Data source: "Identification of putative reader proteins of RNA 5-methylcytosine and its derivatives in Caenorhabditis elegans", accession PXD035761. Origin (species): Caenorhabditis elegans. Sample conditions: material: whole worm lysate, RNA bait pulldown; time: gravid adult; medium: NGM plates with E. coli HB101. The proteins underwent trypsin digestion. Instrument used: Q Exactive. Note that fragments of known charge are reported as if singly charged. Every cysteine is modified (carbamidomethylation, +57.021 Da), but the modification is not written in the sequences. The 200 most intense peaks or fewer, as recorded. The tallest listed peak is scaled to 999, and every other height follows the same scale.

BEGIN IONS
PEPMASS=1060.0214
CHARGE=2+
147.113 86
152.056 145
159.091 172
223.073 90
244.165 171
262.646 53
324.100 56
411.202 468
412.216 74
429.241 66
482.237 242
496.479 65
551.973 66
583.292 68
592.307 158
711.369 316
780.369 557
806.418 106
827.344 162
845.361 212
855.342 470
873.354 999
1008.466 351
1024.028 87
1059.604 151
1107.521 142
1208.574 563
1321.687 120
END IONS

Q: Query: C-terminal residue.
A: K = lysine.

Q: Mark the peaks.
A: y1 = 147.113 | y2 = 244.165 | y4 = 429.241 | y5 = 592.307 | y7 = 806.418 | y9 = 1008.466 | y10 = 1107.521 | y11 = 1208.574 | y12 = 1321.687 | b3 = 411.202 | b4 = 482.237 | b5 = 583.292 | y4-NH3 = 412.216 | b7-H2O = 780.369 | immonium W = 159.091

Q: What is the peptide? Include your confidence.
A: [-17.0265]-QIWATNTITVSDVDYNAPK (99%)

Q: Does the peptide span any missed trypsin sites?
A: Missed cleavages: none.

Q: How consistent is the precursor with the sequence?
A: Theory gives m/z 1060.0208; the error is then +0.6 ppm.

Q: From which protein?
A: Piwi domain-containing protein (csr-1, H2KZD5), residues 441 to 459.